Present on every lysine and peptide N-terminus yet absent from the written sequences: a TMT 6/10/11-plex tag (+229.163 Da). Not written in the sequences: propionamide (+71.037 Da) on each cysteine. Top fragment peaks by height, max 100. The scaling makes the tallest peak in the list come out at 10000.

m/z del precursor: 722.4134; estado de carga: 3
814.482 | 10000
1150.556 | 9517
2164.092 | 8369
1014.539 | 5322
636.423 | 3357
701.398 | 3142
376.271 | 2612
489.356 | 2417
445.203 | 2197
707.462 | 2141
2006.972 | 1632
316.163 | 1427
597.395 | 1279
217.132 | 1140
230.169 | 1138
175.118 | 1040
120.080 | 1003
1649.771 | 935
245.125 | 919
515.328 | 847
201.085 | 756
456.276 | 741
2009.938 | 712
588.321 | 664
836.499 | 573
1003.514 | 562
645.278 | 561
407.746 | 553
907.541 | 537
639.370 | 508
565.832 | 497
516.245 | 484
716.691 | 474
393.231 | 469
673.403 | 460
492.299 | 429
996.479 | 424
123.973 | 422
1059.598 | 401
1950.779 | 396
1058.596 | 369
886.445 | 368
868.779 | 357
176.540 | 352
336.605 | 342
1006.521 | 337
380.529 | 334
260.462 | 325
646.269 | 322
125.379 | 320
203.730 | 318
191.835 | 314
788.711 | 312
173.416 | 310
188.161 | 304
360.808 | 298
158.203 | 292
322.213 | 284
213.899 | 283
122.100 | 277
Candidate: TAEGLLPFAEAEAFLK
Confidence: near certain
Mass error: -0.1 ppm; Matched intensity: 42%; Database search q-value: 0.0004; Protein match: MAP7 domain-containing protein 1 (Map7d1, A2AJI0); Measured neutral mass: 2164.218 Da
Assignments: y1 +K at 376.271, y2 +L at 489.356, y3 +F at 636.423, y4 +A at 707.462, y5 +E at 836.499, y6 +A at 907.541, b4 at 588.321, b5 +L at 701.398, b6 +L at 814.482, b8 +PF at 1058.596, a5 at 673.403, internal PFA at 316.163, internal PFAE at 445.203, internal PFAEA at 516.245, imm F at 120.080, intact tag at 230.169, b8 isotope at 1059.598

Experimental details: Origin (species): Mus musculus. Conditions of this sample: material: brain myelin; mixed conditions: wild type and FA2H knockout at 6, 13 and 17 months. Digestion enzyme: trypsin. Analysis was carried out on LTQ Orbitrap Velos. These are deconvoluted peaks, so an ion of higher charge, the precursor included, can appear at its 1+ m/z.